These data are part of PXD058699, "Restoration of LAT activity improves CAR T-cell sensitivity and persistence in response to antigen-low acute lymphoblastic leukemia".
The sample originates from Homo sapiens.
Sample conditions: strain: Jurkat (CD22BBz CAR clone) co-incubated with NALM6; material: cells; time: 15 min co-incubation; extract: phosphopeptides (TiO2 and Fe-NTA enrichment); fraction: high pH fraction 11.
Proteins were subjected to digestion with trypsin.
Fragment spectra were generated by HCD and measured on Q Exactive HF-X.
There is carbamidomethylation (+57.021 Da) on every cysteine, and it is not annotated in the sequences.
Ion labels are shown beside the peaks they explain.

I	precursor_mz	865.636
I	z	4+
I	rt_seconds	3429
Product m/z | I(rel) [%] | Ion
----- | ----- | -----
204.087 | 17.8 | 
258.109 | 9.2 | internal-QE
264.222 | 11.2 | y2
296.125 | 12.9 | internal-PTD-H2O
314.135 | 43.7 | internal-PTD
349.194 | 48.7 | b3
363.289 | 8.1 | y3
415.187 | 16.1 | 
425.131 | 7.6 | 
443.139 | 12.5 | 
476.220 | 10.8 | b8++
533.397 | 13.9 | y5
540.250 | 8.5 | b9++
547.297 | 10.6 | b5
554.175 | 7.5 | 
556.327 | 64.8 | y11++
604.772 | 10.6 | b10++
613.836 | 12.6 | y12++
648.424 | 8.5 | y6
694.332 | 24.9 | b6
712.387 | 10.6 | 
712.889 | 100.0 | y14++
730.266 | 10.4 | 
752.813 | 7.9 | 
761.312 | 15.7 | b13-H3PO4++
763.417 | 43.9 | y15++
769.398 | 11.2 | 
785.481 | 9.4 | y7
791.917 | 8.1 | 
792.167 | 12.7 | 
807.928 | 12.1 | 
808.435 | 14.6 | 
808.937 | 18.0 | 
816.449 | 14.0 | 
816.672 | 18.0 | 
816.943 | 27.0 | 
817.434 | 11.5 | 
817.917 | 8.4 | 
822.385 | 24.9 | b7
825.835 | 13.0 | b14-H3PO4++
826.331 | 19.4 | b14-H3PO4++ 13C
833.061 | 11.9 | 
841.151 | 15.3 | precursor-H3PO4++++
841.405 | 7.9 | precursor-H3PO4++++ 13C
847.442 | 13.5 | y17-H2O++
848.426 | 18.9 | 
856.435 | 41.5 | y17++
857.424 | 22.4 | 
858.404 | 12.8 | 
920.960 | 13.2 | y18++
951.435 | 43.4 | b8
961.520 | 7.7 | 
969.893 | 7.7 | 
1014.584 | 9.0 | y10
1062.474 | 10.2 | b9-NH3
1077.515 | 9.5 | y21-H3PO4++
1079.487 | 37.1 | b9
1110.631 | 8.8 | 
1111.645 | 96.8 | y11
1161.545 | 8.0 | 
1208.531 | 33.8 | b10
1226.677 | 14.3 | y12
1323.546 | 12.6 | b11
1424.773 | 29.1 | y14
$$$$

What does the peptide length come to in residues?
Its length is 31 residues.

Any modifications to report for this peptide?
Yes. Present: a heavy SILAC label on R3, oxidation on M6, phosphorylation on S12 and a SILAC label on K31.

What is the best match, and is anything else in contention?
GER[Label:13C(6)]PTM[Oxidation]QEQEDS[Phospho]EEGETPTDPSAAHDGIVIK[Label:2H(4)]
Match confidence: probable
Next best: nothing close